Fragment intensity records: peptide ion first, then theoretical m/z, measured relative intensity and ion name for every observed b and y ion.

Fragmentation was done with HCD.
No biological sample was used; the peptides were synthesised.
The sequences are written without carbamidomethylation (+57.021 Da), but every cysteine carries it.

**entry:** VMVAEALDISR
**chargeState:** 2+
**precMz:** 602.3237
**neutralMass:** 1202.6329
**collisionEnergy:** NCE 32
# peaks
175.119 ... 7 = y1
231.116 ... 100 = b2
262.151 ... 7 = y2
330.185 ... 20 = b3
375.235 ... 22 = y3
401.222 ... 5 = b4
402.217 ... 1 = y7++
487.269 ... 1 = y9++
490.262 ... 20 = y4
530.264 ... 1 = b5
601.301 ... 2 = b6
603.346 ... 24 = y5
674.383 ... 44 = y6
803.426 ... 52 = y7
874.463 ... 99 = y8
942.496 ... 1 = b9
973.531 ... 81 = y9
1104.572 ... 8 = y10

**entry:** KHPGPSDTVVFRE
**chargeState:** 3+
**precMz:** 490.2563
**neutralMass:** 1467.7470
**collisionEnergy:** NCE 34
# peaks
148.060 ... 3 = y1
259.148 ... 1 = b5++
266.161 ... 13 = b2
275.653 ... 4 = y4++
302.664 ... 1 = b6++
304.162 ... 5 = y2
360.177 ... 7 = b7++
363.214 ... 1 = b3
410.701 ... 11 = b8++
420.235 ... 5 = b4
451.230 ... 49 = y3
460.235 ... 4 = b9++
525.267 ... 4 = y9++
550.298 ... 100 = y4
602.304 ... 6 = y11++
604.320 ... 2 = b6
649.367 ... 24 = y5
719.347 ... 6 = b7
750.414 ... 11 = y6
820.395 ... 10 = b8
865.441 ... 4 = y7
919.463 ... 3 = b9
952.473 ... 3 = y8
1106.548 ... 2 = y10

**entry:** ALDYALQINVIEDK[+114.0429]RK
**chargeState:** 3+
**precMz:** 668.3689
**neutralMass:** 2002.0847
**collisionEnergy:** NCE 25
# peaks
185.128 ... 15 = b2
300.155 ... 17 = b3
463.219 ... 4 = b4
534.256 ... 5 = b5
545.352 ... 4 = y3
558.312 ... 4 = y8++
614.854 ... 8 = y9++
647.340 ... 2 = b6
660.379 ... 2 = y4
678.883 ... 18 = y10++
735.425 ... 41 = y11++
770.944 ... 45 = y12++
789.421 ... 3 = y5
852.476 ... 36 = y13++
902.505 ... 4 = y6
909.989 ... 100 = y14++
966.531 ... 2 = y15++
1001.574 ... 2 = y7
1115.617 ... 5 = y8
1228.701 ... 3 = y9

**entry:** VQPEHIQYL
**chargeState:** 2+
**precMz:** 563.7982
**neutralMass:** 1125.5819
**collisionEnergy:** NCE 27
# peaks
132.102 ... 4 = y1
228.134 ... 49 = b2
295.165 ... 12 = y2
450.235 ... 8 = y7++
498.251 ... 3 = b8++
673.367 ... 6 = y5
704.373 ... 3 = b6
832.431 ... 7 = b7
899.462 ... 100 = y7
995.495 ... 2 = b8

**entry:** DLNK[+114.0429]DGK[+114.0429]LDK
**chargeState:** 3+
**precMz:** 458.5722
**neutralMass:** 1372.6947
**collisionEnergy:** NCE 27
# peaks
147.113 ... 15 = y1
229.118 ... 29 = b2
262.140 ... 21 = y2
293.153 ... 2 = b4++
309.184 ... 7 = y4++
337.695 ... 7 = y5++
343.161 ... 4 = b3
375.224 ... 25 = y3
395.209 ... 7 = y6++
500.246 ... 2 = b7++
516.278 ... 59 = y7++
556.788 ... 2 = b8++
573.299 ... 100 = y8++
585.299 ... 5 = b4
617.362 ... 8 = y4
629.841 ... 4 = y9++
674.383 ... 24 = y5
700.326 ... 3 = b5
789.410 ... 43 = y6
999.485 ... 5 = b7
1031.548 ... 2 = y7

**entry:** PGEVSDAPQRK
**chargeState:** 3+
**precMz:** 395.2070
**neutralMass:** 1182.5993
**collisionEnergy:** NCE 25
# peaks
147.113 ... 2 = y1
155.081 ... 8 = b2
264.666 ... 68 = y4++
284.124 ... 21 = b3
300.185 ... 100 = y5++
303.214 ... 3 = y2
357.698 ... 3 = y6++
383.193 ... 21 = b4
401.214 ... 15 = y7++
431.272 ... 16 = y3
450.749 ... 18 = y8++
470.225 ... 3 = b5
515.270 ... 15 = y9++
519.254 ... 2 = b10++
528.325 ... 77 = y4
543.781 ... 89 = y10++
585.251 ... 64 = b6
599.362 ... 15 = y5
656.289 ... 4 = b7
714.389 ... 9 = y6
801.421 ... 14 = y7
900.490 ... 3 = y8

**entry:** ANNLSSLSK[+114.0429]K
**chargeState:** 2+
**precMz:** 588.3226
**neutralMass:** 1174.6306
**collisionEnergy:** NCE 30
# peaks
147.113 ... 6 = y1
186.087 ... 35 = b2
300.130 ... 41 = b3
389.251 ... 9 = y2
413.214 ... 10 = b4
438.761 ... 1 = y7++
476.283 ... 22 = y3
495.783 ... 3 = y8++
500.246 ... 2 = b5
552.804 ... 3 = y9++
589.367 ... 12 = y4
676.399 ... 33 = y5
763.431 ... 100 = y6
876.515 ... 20 = y7
990.558 ... 16 = y8

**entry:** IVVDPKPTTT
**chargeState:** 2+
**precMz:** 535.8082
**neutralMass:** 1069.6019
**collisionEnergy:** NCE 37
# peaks
120.066 ... 22 = y1
213.160 ... 56 = b2
221.113 ... 11 = y2
312.228 ... 1 = b3
322.161 ... 3 = y3
322.684 ... 5 = y6++
419.214 ... 96 = y4
427.255 ... 2 = b4
547.309 ... 12 = y5
644.361 ... 100 = y6
759.388 ... 6 = y7
858.457 ... 6 = y8
951.551 ... 2 = b9
957.525 ... 3 = y9

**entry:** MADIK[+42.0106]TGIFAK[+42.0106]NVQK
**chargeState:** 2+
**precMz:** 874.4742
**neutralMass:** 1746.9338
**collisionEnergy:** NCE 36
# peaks
147.113 ... 4 = y1
203.085 ... 20 = b2
275.171 ... 10 = y2
318.112 ... 100 = b3
374.240 ... 10 = y3
431.196 ... 6 = b4
488.283 ... 25 = y4
574.327 ... 3 = y10++
601.301 ... 4 = b5
658.388 ... 21 = y5
659.380 ... 3 = y11++
729.425 ... 18 = y6
876.494 ... 26 = y7
989.578 ... 6 = y8
1046.599 ... 23 = y9
1147.647 ... 24 = y10
1317.753 ... 9 = y11

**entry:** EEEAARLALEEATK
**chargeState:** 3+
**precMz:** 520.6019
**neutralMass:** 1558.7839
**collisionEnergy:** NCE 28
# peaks
147.113 ... 11 = y1
248.160 ... 7 = y2
259.092 ... 6 = b2
319.198 ... 9 = y3
345.687 ... 7 = y6++
448.240 ... 12 = y4
515.798 ... 26 = y9++
551.317 ... 59 = y10++
577.283 ... 31 = y5
586.835 ... 92 = y11++
651.357 ... 100 = y12++
690.367 ... 42 = y6
715.878 ... 15 = y13++
761.404 ... 15 = y7
870.432 ... 2 = b8
874.488 ... 6 = y8
983.516 ... 1 = b9